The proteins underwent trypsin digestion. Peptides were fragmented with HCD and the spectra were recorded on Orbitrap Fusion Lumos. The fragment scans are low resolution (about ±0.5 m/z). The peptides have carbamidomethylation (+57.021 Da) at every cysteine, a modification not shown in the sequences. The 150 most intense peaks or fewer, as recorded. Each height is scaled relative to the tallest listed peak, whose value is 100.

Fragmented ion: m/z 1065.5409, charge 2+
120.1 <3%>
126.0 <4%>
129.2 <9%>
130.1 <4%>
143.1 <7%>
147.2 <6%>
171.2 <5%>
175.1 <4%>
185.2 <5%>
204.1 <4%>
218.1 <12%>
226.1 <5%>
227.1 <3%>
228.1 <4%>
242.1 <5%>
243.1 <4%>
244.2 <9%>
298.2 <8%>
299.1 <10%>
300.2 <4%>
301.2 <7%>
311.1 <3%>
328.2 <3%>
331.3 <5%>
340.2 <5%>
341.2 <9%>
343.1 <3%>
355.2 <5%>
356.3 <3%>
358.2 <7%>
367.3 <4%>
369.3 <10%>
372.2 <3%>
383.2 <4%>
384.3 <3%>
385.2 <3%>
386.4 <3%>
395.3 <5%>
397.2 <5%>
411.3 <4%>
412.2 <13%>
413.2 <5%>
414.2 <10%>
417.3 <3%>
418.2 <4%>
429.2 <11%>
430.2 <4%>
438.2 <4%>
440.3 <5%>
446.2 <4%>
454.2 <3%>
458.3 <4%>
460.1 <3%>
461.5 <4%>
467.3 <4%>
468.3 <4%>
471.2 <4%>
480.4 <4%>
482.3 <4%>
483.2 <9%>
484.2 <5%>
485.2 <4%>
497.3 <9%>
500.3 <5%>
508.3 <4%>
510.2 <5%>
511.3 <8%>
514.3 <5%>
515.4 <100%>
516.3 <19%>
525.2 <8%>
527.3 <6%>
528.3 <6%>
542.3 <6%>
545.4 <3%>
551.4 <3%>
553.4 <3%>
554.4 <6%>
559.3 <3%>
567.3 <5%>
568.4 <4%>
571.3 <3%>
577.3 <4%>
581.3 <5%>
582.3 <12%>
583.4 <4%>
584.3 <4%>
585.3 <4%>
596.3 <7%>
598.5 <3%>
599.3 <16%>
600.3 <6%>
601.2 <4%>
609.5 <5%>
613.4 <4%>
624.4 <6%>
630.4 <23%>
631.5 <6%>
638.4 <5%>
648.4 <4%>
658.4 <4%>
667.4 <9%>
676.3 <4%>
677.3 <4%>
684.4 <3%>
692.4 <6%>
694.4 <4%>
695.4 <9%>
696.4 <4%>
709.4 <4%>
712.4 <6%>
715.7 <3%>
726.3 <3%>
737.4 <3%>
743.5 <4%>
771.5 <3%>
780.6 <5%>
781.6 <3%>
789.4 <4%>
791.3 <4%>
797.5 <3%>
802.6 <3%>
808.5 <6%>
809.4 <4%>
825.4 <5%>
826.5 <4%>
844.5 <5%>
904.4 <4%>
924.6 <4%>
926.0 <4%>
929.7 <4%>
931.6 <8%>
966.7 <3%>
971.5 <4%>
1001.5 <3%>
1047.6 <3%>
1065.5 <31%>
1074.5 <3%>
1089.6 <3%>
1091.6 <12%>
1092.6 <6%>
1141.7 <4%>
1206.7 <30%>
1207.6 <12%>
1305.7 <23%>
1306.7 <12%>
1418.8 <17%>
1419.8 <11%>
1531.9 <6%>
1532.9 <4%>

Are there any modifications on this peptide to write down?
No, none to report.

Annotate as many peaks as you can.
147.2 -> y1; 218.1 -> y2; 331.3 -> y3; 418.2 -> y4; 515.4 -> y5; 630.4 -> y6; 743.5 -> y7; 844.5 -> y8; 931.6 -> y9; 1091.6 -> y10; 1206.7 -> y11; 1305.7 -> y12; 1418.8 -> y13; 1531.9 -> y14; 171.2 -> b2; 299.1 -> b3; 414.2 -> b4; 528.3 -> b5; 599.3 -> b6; 712.4 -> b7; 825.4 -> b8; 924.6 -> b9; 129.2 -> y1-H2O; 497.3 -> y5-H2O; 613.4 -> y6-NH3; 397.2 -> b4-NH3; 510.2 -> b5-H2O; 511.3 -> b5-NH3; 581.3 -> b6-H2O; 582.3 -> b6-NH3; 694.4 -> b7-H2O; 695.4 -> b7-NH3; 808.5 -> b8-NH3; 143.1 -> a2; 500.3 -> a5; 571.3 -> a6; 684.4 -> a7; 797.5 -> a8; 516.3 -> y5 M+1; 583.4 -> b6-NH3 M+1; 600.3 -> b6 M+1; 631.5 -> y6 M+1; 696.4 -> b7-NH3 M+1; 809.4 -> b8-NH3 M+1; 1092.6 -> y10 M+1; 1207.6 -> y11 M+1; 1306.7 -> y12 M+1; 1419.8 -> y13 M+1; 1532.9 -> y14 M+1

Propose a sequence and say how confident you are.
AVQDNALLVDCSTIDPSIAK
ID confidence: secure

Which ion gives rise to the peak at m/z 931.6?
m/z 931.6 is assigned as y9, that is, the last 9 residues (STIDPSIAK), charge 1+.